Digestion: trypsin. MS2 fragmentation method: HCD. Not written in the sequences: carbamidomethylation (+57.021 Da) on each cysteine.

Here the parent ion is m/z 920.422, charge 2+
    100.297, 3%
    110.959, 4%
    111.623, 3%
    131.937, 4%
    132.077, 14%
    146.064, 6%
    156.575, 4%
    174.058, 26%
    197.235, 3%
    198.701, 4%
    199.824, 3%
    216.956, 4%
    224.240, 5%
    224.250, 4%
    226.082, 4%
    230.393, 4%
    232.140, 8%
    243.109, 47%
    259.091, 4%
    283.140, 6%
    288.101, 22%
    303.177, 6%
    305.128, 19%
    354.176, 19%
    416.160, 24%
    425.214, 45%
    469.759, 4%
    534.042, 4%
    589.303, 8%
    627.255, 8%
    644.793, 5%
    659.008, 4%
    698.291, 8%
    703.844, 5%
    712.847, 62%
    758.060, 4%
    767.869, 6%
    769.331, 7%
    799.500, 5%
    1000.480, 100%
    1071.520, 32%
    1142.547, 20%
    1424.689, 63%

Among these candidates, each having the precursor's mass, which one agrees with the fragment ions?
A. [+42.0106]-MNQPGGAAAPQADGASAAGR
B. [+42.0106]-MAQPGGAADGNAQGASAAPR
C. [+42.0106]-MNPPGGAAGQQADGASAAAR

(A)
Match counts for b and y ions: 14 for A, 1 for B and 2 for C.

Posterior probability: 99%
Fragment assignments: [(232.140, "y2"), (303.177, "y3"), (589.303, "y7"), (1000.480, "y11"), (1071.520, "y12"), (1142.547, "y13"), (1424.689, "y17"), (712.847, "y17^2"), (174.058, "b1"), (288.101, "b2"), (416.160, "b3"), (627.255, "b6"), (698.291, "b7"), (769.331, "b8"), (703.844, "y17-H2O^2"), (767.869, "y18-H2O^2"), (146.064, "a1"), (243.109, "internal-NQ"), (283.140, "internal-QPG"), (354.176, "internal-PGGAA"), (425.214, "internal-PGGAAA")]